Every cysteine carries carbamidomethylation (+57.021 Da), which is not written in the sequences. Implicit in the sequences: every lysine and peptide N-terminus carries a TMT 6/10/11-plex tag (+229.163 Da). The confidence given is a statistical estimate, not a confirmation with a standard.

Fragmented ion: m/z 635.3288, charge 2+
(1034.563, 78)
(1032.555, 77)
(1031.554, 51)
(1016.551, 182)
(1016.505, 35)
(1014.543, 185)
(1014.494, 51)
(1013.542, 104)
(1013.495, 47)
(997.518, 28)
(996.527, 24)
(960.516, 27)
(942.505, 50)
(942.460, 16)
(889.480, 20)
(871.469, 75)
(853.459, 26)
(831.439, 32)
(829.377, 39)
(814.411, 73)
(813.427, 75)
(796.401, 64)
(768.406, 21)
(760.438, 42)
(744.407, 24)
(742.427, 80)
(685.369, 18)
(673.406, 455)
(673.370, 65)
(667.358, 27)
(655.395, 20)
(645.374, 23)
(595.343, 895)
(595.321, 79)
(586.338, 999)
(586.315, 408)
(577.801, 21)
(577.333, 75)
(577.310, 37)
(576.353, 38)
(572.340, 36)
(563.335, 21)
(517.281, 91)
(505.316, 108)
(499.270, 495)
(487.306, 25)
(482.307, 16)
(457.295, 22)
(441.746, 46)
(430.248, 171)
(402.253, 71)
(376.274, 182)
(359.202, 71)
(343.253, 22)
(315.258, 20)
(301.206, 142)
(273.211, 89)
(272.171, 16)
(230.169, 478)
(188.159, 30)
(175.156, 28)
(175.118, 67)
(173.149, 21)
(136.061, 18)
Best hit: AES[Phospho]PAEK
ID confidence: very strong
Modifications: phosphorylation on S3; Precursor mass error: +0.9 ppm; Matched intensity: 50%; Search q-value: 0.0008; Protein match: Apoptotic chromatin condensation inducer in the nucleus (ACIN1, Q9UKV3); Stretches of unproven order: none
Identified fragments:
m/z 230.17: tag ion
m/z 273.21: a1
m/z 301.21: b1
m/z 376.27: y1
m/z 402.25: a2
m/z 430.25: b2
m/z 487.31: y2-H2O
m/z 499.27: b3-H3PO4
m/z 505.32: y2
m/z 576.35: y3
m/z 586.34: prec-H3PO4++
m/z 655.40: y4-H2O
m/z 667.36: b5-H3PO4
m/z 673.41: y4
m/z 742.43: y5-H3PO4
m/z 796.40: b6-H3PO4
m/z 871.47: y6-H3PO4

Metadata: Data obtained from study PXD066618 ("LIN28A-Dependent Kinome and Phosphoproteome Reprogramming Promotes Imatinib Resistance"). The sample derives from Homo sapiens. Experimental condition: material: cells; medium: IMDM with GlutaMAX and 10% fetal bovine serum; extract: pSer/pThr phosphopeptides (Ti4+-IMAC). enzyme=trypsin. Spectra from Q Exactive Plus, fragmentation method HCD.